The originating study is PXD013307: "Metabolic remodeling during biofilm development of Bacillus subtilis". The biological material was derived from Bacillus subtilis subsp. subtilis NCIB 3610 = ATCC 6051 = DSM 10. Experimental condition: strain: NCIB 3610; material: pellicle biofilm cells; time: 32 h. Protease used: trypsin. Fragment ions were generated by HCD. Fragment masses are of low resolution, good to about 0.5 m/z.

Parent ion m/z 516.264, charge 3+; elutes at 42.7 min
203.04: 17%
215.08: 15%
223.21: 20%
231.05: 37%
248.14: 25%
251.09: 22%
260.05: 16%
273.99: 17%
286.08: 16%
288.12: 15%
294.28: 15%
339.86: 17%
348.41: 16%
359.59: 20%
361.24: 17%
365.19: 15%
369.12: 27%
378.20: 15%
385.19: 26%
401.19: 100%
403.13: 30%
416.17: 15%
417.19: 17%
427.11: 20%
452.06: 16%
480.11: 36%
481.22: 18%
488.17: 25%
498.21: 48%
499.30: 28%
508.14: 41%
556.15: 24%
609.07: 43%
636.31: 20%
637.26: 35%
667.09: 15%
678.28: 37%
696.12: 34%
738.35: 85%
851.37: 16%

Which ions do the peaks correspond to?
y(2)	248.14
y(3)	361.24
y(4)	508.14
y(5)	637.26
y(6)	738.35
y(7)	851.37
b(2)	251.09
b(4)	480.11
b(5)	609.07
b(6)	696.12
a(2)	223.21

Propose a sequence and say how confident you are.
HIDNESITEFLTK (0.99)

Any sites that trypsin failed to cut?
The peptide contains none.

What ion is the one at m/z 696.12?
m/z 696.12 is due to b(6), that is, the first 6 residues (HIDNES), charge 1+.

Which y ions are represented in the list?
y2, y3, y4, y5, y6 and y7.